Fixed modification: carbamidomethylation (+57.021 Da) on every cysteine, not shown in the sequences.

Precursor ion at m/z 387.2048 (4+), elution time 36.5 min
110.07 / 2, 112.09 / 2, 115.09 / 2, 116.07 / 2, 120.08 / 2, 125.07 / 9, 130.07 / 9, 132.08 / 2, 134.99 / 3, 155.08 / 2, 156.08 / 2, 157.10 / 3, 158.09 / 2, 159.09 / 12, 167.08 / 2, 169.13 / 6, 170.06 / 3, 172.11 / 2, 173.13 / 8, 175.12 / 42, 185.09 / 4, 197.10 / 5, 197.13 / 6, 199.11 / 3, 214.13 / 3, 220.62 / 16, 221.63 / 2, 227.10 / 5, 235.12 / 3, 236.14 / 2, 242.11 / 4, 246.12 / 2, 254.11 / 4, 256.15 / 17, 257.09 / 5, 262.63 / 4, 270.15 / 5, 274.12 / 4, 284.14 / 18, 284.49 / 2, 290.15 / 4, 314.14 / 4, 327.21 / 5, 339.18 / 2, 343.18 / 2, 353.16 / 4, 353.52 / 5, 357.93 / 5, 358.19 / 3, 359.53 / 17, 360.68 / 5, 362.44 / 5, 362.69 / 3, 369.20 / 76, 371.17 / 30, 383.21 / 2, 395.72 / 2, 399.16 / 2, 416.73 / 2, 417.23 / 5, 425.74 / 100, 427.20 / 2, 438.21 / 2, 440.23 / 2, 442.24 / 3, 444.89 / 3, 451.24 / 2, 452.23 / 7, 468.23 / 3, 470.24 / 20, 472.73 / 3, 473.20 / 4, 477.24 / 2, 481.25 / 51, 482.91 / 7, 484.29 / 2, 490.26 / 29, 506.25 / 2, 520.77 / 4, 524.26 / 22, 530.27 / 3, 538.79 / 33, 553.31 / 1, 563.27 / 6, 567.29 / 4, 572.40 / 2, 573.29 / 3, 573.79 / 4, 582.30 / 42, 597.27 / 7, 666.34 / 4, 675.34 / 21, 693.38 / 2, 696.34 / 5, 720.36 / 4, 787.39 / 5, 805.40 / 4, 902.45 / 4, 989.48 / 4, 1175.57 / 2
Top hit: VPWSPELGRPHDR (0.99)
Modified residues: none
Error: +3.4 ppm
Protein match: Zinc finger protein 263 (ZNF263, O14978)
Position in protein: 328-340
Species: Homo sapiens
Order not shown by the fragments: G8-R9
Peak assignments:
mz,ion
110.07,H immonium
112.09,R-NH3 immonium
157.10,internal-SP-CO
158.09,y1-NH3
159.09,W immonium
167.08,internal-SP-H2O
169.13,a2
175.12,y1
185.09,internal-SP
197.13,b2
199.11,internal-PE-CO
214.13,internal-GR
227.10,internal-PE
235.12,internal-PH
246.12,internal-WS-CO
262.63,y4 2+
274.12,internal-WS
290.15,y2
314.14,internal-SPE
327.21,internal-LGR
353.16,internal-PWS-H2O
359.53,y9 3+
360.68,y6-NH3 2+
362.44,y12 4+
362.69,y12 4+ isotope
369.20,y6 2+
371.17,internal-PWS
383.21,b3
416.73,y7-H2O 2+
417.23,y7-NH3 2+
425.74,y7 2+
427.20,y3
442.24,a4
452.23,b4-H2O
468.23,internal-PWSP
470.24,b4
481.25,y8-H2O 2+
482.91,y12 3+
490.26,y8 2+
506.25,y4-H2O
524.26,y4
530.27,y9-NH3 2+
538.79,y9 2+
553.31,internal-PELGR
567.29,b5
573.29,y10-H2O 2+
573.79,y10-NH3 2+
582.30,y10 2+
597.27,internal-PWSPE
666.34,y11-H2O 2+
675.34,y11 2+
696.34,b6
720.36,y6-NH3

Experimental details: Sample source (organism): Homo sapiens. Precursor fragmentation: HCD.